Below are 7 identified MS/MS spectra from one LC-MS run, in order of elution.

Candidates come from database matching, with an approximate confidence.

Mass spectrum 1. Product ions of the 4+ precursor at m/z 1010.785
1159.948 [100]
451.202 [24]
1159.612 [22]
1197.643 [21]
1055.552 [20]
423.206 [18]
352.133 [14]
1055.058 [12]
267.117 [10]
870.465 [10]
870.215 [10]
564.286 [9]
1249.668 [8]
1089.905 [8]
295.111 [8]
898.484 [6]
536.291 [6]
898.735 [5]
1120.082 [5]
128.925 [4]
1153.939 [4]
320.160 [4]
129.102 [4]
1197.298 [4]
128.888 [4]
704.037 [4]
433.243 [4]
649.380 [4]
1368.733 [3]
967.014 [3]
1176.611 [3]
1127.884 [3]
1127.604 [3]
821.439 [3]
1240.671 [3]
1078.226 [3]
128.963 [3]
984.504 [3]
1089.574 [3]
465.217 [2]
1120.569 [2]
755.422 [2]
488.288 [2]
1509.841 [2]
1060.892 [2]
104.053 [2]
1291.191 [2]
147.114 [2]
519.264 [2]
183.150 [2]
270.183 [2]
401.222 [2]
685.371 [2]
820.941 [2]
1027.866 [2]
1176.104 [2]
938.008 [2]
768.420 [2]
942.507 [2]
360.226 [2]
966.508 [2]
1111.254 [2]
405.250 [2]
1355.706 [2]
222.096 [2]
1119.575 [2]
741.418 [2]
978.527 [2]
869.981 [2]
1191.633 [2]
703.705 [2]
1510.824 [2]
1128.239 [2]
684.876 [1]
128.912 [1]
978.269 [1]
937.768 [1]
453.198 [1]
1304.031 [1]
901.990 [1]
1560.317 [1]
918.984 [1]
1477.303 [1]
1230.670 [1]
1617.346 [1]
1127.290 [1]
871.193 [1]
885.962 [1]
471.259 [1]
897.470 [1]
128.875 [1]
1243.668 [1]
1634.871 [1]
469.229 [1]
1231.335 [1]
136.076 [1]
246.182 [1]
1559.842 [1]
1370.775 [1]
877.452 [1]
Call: MYGVIPISVENKETKLEPEIEMPDVLRPEETINVK
Estimated confidence: 0.90
Elemental formula: C179H295N43O58S2
Theoretical neutral mass: 4039.0898 Da
Protein's organism: Cellulophaga lytica
Matched peaks: 104.05 = immonium M; 129.10 = y1-H2O+; 136.08 = immonium Y; 147.11 = y1+; 246.18 = y2+; 267.12 = a2+; 270.18 = internal GVI; 295.11 = b2+; 320.16 = internal YGV; 352.13 = b3+; 360.23 = y3+; 423.21 = a4+; 433.24 = internal YGVI; 451.20 = b4+; 469.23 = internal LEPE; 471.26 = internal VENK; 536.29 = a5+; 564.29 = b5+; 649.38 = y11++; 703.71 = y18+++; 704.04 = y18+++ iso1; 755.42 = y13++; 820.94 = y14++; 821.44 = y14++ iso1; 901.99 = b16++; 942.51 = b9-H2O+; 966.51 = b17++; 967.01 = b17++ iso1; 1055.06 = y18++; 1055.55 = y18++ iso1; 1089.57 = b10+; 1119.58 = y19++; 1127.60 = b20-NH3++; 1159.61 = y30+++; 1176.10 = y20++; 1176.61 = y20++ iso1; 1191.63 = b21-H2O++; 1197.30 = y31+++; 1509.84 = y13+

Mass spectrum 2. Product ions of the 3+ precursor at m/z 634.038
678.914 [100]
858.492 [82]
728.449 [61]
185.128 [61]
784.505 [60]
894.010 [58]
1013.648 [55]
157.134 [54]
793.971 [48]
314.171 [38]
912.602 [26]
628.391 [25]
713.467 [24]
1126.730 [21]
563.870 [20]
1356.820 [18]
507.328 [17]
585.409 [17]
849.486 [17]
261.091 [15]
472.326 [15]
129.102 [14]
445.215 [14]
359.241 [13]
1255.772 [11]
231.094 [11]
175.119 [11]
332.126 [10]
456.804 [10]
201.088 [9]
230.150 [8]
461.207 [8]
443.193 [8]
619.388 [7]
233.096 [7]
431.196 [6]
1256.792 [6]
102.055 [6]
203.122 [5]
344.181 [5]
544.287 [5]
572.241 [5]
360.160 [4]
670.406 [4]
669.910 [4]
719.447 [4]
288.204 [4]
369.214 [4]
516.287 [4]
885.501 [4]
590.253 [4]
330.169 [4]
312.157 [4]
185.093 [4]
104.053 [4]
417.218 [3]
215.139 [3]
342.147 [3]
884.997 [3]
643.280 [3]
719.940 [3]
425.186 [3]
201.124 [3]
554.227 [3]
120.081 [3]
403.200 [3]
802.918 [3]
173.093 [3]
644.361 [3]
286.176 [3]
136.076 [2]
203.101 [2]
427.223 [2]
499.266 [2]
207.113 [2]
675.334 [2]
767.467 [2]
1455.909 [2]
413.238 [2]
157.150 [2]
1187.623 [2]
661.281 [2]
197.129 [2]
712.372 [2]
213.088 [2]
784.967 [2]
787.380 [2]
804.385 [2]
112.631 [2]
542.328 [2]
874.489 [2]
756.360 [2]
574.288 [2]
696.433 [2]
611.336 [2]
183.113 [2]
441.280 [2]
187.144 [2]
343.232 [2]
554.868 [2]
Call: LAEMVTEITKAQLLALR
Estimated confidence: 0.99
Elemental formula: C84H150N22O25S
Theoretical neutral mass: 1899.0863 Da
Protein's organism: Cellulophaga lytica
Matched peaks: 102.06 = immonium E; 104.05 = immonium M; 157.13 = a2+; 173.09 = internal AE-CO; 175.12 = y1+; 183.11 = internal VT-H2O; 185.13 = b2+; 187.14 = internal IT-CO; 197.13 = internal IT-H2O; 201.09 = internal AE; 201.12 = internal VT; 215.14 = internal IT; 230.15 = internal TK; 233.10 = internal EM-CO; 261.09 = internal EM; 286.18 = a3+; 288.20 = y2+; 312.16 = internal VTE-H2O; 314.17 = b3+; 330.17 = internal VTE; 332.13 = internal AEM; 342.15 = internal EMV-H2O; 343.23 = internal ITK; 344.18 = internal TEI; 359.24 = y3+; 360.16 = internal EMV; 417.22 = a4+; 431.20 = internal AEMV; 441.28 = internal KAQL; 445.22 = b4+; 456.80 = y8++; 461.21 = internal EMVT; 472.33 = y4+; 507.33 = y9++; 554.87 = y10-H2O++; 563.87 = y10++; 585.41 = y5+; 619.39 = y11-H2O++; 628.39 = y11++; 669.91 = y12-H2O++; 670.41 = y12-NH3++; 678.91 = y12++; 713.47 = y6+; 719.45 = y13-H2O++; 719.94 = y13-NH3++; 728.45 = y13++; 756.36 = b7-H2O+; 784.51 = y7+; 784.97 = y14-H2O++; 793.97 = y14++; 849.49 = y15-H2O++; 858.49 = y15++; 885.00 = y16-H2O++; 885.50 = y16-NH3++; 894.01 = y16++; 912.60 = y8+; 1013.65 = y9+; 1126.73 = y10+; 1255.77 = y11+; 1356.82 = y12+

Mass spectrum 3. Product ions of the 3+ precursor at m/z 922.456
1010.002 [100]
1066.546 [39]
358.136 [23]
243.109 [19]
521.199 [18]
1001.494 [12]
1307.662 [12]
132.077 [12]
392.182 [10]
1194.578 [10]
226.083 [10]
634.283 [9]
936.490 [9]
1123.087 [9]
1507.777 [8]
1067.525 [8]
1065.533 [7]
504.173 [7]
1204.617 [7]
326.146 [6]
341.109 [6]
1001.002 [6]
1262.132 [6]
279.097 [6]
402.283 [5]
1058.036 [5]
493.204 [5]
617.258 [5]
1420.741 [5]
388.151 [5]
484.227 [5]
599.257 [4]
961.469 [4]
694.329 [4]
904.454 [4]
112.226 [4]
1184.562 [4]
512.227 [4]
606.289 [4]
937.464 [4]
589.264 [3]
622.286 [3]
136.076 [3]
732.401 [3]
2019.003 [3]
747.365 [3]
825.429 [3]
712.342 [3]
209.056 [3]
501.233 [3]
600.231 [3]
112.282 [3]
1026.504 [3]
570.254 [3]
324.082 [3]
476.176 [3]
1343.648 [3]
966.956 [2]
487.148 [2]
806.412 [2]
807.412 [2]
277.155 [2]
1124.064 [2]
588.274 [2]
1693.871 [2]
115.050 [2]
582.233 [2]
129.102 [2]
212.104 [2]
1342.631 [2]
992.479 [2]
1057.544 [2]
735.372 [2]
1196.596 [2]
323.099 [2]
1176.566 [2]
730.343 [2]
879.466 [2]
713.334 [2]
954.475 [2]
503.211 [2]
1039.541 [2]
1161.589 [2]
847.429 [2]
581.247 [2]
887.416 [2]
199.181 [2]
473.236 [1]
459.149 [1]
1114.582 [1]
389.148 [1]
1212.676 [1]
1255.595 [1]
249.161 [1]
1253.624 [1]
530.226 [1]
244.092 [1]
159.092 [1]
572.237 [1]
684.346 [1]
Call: NQDYIIPNNWSIIEEGFNTDRVK
Estimated confidence: 0.99
Elemental formula: C123H185N33O40
Theoretical neutral mass: 2764.3457 Da
Protein's organism: Cellulophaga lytica
Matched peaks: 129.10 = y1-H2O+; 136.08 = immonium Y; 159.09 = immonium W; 212.10 = internal PN; 226.08 = b2-NH3+; 243.11 = b2+; 244.09 = internal QD; 249.16 = internal YI-CO; 277.16 = internal YI; 279.10 = internal DY; 326.15 = internal PNN; 341.11 = b3-NH3+; 358.14 = b3+; 392.18 = internal DYI; 402.28 = y3+; 493.20 = a4+; 504.17 = b4-NH3+; 512.23 = internal PNNW; 521.20 = b4+; 599.26 = internal PNNWS; 606.29 = a5+; 617.26 = b5-NH3+; 634.28 = b5+; 712.34 = internal PNNWSI; 730.34 = b6-NH3+; 732.40 = y6+; 747.37 = b6+; 847.43 = y14++; 879.47 = y7+; 904.45 = y15++; 936.49 = y8+; 961.47 = y16++; 1001.00 = y17-H2O++; 1001.49 = y17-NH3++; 1010.00 = y17++; 1057.54 = y18-H2O++; 1058.04 = y18-NH3++; 1065.53 = y9+; 1066.55 = y18++; 1114.58 = y19-NH3++; 1123.09 = y19++; 1176.57 = y10-H2O+; 1194.58 = y10+; 1204.62 = y20++; 1253.62 = y21-NH3++; 1262.13 = y21++; 1307.66 = y11+; 1420.74 = y12+; 1507.78 = y13+; 1693.87 = y14+; 2019.00 = y17+

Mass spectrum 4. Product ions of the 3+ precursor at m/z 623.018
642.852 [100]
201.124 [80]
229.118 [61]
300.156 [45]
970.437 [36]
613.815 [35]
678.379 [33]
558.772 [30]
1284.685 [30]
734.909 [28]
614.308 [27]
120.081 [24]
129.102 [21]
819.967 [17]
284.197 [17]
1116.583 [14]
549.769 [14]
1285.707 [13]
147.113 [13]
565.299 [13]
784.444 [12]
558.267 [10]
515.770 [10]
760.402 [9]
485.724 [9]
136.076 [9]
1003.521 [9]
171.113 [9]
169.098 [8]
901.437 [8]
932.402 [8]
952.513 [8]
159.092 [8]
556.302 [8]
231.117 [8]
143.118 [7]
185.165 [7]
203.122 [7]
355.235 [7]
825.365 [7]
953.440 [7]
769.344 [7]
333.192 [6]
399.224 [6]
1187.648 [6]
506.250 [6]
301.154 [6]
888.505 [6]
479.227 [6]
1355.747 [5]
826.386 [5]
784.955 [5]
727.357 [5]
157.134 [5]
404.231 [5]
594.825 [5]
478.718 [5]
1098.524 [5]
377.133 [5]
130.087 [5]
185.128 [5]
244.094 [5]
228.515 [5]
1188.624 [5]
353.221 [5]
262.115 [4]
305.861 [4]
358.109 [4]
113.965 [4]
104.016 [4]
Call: DLAVIAPALDKINEAWK
Estimated confidence: 0.99
Elemental formula: C86H139N21O25
Theoretical neutral mass: 1866.0251 Da
Protein's organism: Cellulophaga lytica
Matched peaks: 129.10 = y1-H2O+; 130.09 = y1-NH3+; 143.12 = internal AV-CO; 147.11 = y1+; 157.13 = internal LA-CO; 159.09 = immonium W; 169.10 = internal AP; 171.11 = internal AV; 185.13 = internal LA; 201.12 = a2+; 229.12 = b2+; 244.09 = internal NE; 284.20 = internal LAV; 300.16 = b3+; 333.19 = y2+; 353.22 = internal IAPA; 355.24 = internal AVIA; 399.22 = b4+; 404.23 = y3+; 642.85 = y11++; 678.38 = y12++; 734.91 = y13++; 760.40 = y6+; 784.44 = y14++; 819.97 = y15++; 888.51 = y7+; 1003.52 = y8+; 1116.58 = y9+; 1187.65 = y10+; 1284.69 = y11+; 1355.75 = y12+

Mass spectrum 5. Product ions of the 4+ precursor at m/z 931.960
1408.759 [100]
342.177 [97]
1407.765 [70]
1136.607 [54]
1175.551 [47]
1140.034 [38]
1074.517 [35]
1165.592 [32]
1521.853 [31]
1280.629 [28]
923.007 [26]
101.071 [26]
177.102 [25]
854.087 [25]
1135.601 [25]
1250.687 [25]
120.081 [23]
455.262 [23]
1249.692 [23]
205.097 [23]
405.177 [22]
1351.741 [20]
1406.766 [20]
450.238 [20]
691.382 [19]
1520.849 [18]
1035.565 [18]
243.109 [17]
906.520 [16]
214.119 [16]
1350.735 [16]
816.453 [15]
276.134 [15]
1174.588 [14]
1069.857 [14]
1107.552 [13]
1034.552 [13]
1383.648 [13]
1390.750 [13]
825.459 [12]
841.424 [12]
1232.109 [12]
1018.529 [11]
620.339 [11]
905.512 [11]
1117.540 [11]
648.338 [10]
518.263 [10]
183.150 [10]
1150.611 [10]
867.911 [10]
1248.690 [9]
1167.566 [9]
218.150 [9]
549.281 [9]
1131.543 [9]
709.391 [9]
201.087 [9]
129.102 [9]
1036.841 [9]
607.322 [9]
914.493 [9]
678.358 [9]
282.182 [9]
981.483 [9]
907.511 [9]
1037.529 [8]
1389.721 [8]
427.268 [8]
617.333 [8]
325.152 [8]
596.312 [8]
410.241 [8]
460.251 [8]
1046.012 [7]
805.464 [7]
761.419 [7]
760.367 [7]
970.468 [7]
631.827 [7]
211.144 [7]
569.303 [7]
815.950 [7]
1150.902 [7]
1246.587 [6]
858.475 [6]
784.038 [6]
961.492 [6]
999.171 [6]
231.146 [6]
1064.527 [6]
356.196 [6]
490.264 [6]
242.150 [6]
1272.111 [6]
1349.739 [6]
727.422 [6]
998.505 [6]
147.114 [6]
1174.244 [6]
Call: GFAEIVDKTGFPLAMGENLHTIHEFEYAFNQAK
Estimated confidence: 0.99
Elemental formula: C171H250N42O50S
Theoretical neutral mass: 3723.8032 Da
Protein's organism: Cellulophaga lytica
Matched peaks: 101.07 = immonium Q; 120.08 = immonium F; 129.10 = y1-H2O+; 147.11 = y1+; 177.10 = a2+; 205.10 = b2+; 218.15 = y2+; 276.13 = b3+; 282.18 = internal PLA; 405.18 = b4+; 460.25 = y4+; 490.26 = a5+; 518.26 = b5+; 607.32 = y5+; 617.33 = b6+; 631.83 = b12++; 678.36 = y6+; 760.37 = y19+++; 784.04 = y20+++; 841.42 = y7+; 854.09 = y22+++; 867.91 = y14++; 961.49 = b9+; 970.47 = y8+; 981.48 = y16++; 998.51 = y26+++; 1018.53 = b10+; 1036.84 = y27+++; 1046.01 = y17++; 1064.53 = b20++; 1069.86 = y28+++; 1074.52 = y18++; 1107.55 = y29+++; 1117.54 = y9+; 1140.03 = y19++; 1165.59 = b11+; 1174.24 = y31+++; 1174.59 = y31+++ iso1; 1175.55 = y20++; 1232.11 = y21++; 1246.59 = y10+; 1272.11 = y22-NH3++; 1280.63 = y22++; 1383.65 = y11+
Apparently also in the isolation window: VNQIGTLTETIAAVTMAK (2+), giving 214.12 = b2+; 342.18 = b3+; 450.24 = y4+; 455.26 = b4+; 691.38 = y7+; 905.51 = y9+; 1034.55 = y10+; 1135.60 = y11+; 1248.69 = y12+; 1349.74 = y13+; 1406.77 = y14+

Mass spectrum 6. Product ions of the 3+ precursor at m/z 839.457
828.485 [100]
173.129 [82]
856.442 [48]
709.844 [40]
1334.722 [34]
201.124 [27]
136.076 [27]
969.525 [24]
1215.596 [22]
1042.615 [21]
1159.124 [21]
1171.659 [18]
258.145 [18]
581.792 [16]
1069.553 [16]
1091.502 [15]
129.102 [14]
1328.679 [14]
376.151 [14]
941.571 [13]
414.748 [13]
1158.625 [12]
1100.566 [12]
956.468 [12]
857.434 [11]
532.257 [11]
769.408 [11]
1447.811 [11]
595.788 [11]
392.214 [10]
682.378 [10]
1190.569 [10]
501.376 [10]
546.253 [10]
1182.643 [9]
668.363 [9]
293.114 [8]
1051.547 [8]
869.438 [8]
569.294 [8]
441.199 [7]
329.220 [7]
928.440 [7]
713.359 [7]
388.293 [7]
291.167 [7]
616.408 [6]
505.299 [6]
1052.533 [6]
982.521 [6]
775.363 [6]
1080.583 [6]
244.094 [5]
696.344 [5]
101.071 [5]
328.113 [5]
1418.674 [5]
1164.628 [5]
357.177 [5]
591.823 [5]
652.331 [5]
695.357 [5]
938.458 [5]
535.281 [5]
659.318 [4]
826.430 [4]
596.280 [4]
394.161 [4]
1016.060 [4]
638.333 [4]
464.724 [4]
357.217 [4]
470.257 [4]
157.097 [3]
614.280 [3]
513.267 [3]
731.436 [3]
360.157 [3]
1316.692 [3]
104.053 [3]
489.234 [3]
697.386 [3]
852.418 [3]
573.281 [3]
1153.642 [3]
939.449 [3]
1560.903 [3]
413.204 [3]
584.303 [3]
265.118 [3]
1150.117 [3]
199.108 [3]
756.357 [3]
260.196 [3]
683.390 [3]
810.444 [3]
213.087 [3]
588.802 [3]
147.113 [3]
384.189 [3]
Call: TVGVENLDQLIYETIPDDIKLK
Estimated confidence: 0.99
Elemental formula: C113H186N26O38
Theoretical neutral mass: 2515.3421 Da
Protein's organism: Cellulophaga lytica
Matched peaks: 101.07 = immonium Q; 129.10 = y1-H2O+; 136.08 = immonium Y; 147.11 = y1+; 157.10 = internal VG; 173.13 = a2+; 201.12 = b2+; 213.09 = internal PD; 244.09 = internal EN; 258.15 = b3+; 260.20 = y2+; 265.12 = internal YE-CO; 293.11 = internal YE; 328.11 = internal PDD; 329.22 = a4+; 357.18 = internal ENL; 357.22 = b4+; 376.15 = internal YET-H2O; 388.29 = y3+; 394.16 = internal YET; 414.75 = y7++; 441.20 = internal IPDD; 501.38 = y4+; 569.29 = internal PDDIK; 616.41 = y5+; 682.38 = internal PDDIKL; 731.44 = y6+; 828.49 = y7+; 938.46 = b9-H2O+; 939.45 = b9-NH3+; 941.57 = y8+; 956.47 = b9+; 1016.06 = y17++; 1042.62 = y9+; 1051.55 = b10-H2O+; 1052.53 = b10-NH3+; 1069.55 = b10+; 1080.58 = y18++; 1150.12 = y20-NH3++; 1153.64 = y10-H2O+; 1158.63 = y20++; 1159.12 = y20++ iso1; 1164.63 = b11-H2O+; 1171.66 = y10+; 1182.64 = b11+; 1328.68 = b12-NH3+; 1334.72 = y11+; 1447.81 = y12+; 1560.90 = y13+
Apparently also in the isolation window: TPANTEKDAYVLDMISTYLTSGK (3+), giving 199.11 = b2+; 291.17 = y3+; 384.19 = b4+; 392.21 = y4+; 505.30 = y5+; 614.28 = b6+; 668.36 = y6+; 769.41 = y7+; 856.44 = y8+; 928.44 = b9+; 969.53 = y9+; 1091.50 = b10+; 1100.57 = y10+; 1190.57 = b11+; 1215.60 = y11+; 1418.67 = b13+

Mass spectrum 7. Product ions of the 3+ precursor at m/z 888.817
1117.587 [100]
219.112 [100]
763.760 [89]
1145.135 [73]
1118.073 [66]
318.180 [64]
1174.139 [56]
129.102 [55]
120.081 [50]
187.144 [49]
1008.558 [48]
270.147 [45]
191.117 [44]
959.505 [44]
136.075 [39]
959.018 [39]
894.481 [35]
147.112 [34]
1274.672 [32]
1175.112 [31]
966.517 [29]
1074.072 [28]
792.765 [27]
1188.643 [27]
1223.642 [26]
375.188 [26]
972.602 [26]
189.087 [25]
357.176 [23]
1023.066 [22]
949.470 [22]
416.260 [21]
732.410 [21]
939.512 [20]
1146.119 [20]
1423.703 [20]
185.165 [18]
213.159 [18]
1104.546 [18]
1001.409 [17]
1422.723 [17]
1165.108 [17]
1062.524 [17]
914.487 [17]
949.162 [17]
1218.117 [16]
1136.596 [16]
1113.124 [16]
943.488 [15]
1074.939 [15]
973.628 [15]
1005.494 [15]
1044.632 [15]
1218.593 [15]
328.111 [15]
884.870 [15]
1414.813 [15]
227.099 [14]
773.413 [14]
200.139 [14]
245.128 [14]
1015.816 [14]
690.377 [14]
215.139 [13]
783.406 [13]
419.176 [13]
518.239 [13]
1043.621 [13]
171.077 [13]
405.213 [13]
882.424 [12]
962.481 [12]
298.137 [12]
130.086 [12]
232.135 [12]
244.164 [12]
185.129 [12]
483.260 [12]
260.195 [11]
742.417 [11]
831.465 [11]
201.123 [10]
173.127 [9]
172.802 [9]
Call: AFVLSMVESALELSNNKVSNTVIAK
Estimated confidence: 0.90
Elemental formula: C117H198N30O38S
Theoretical neutral mass: 2663.4204 Da
Protein's organism: Cellulophaga lytica
Matched peaks: 120.08 = immonium F; 129.10 = y1-H2O+; 130.09 = y1-NH3+; 147.11 = y1+; 191.12 = a2+; 200.14 = y2-H2O+; 201.12 = y2-NH3+; 219.11 = b2+; 318.18 = b3+; 894.48 = y17++; 959.02 = y18++; 1008.56 = y19++; 1074.07 = y20++; 1117.59 = y21++; 1118.07 = b21++; 1165.11 = y22-H2O++; 1174.14 = y22++; 1223.64 = y23++

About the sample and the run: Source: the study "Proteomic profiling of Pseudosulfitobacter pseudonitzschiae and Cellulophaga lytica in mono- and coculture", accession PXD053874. The study's record names Cellulophaga lytica and Pseudosulfitobacter pseudonitzschiae. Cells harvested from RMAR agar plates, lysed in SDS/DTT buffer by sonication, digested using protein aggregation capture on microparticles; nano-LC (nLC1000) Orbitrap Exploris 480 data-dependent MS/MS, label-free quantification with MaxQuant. The digestion used trypsin. Peptides were fragmented with HCD and the spectra were recorded on Orbitrap Exploris 480.